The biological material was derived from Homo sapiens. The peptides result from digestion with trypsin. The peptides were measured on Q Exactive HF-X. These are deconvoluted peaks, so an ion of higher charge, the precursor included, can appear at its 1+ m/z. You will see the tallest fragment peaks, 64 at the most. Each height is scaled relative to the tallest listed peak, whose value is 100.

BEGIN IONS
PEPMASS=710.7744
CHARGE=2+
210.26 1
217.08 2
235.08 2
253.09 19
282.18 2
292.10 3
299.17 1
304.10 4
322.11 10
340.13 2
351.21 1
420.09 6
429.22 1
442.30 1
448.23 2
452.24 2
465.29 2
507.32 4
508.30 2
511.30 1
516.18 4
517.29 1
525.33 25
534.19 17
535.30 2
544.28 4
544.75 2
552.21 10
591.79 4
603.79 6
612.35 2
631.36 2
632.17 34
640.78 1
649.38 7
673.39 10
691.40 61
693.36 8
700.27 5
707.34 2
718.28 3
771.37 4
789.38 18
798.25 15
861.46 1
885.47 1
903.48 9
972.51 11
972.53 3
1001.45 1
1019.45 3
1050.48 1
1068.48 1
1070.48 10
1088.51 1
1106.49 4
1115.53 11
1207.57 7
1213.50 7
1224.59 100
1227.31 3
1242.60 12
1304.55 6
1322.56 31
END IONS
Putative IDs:
#1 HDS[+79.9663]PDPS[+79.9663]PPRR | 90%
PTMs: phosphorylation on S3 and phosphorylation on S7 | Theoretical neutral mass: 1419.5334 Da | Precursor error: +0.6 ppm | Protein match: BUD13 homolog (BUD13, Q9BRD0) | Precursor neutral mass: 1419.534 Da | Order not fixed by the main ion series: H1-D2, P4-D5, P6-S7, P8-R11
What each peak is: y4 = 525.33, y6 = 789.38, y8 = 1001.45, b2 = 253.09, b3 = 420.09, b5 = 632.17, y4-H2O = 507.32, y4-NH3 = 508.30, y6-H3PO4 = 691.40, y6-H2O = 771.37, y8-H3PO4 = 903.48, y8-H3PO4²⁺ = 452.24, y9-H3PO4 = 1070.48, b2-H2O = 235.08, b3-H3PO4 = 322.11, b5-H3PO4 = 534.19, b7-H3PO4 = 798.25, internal-PPR = 351.21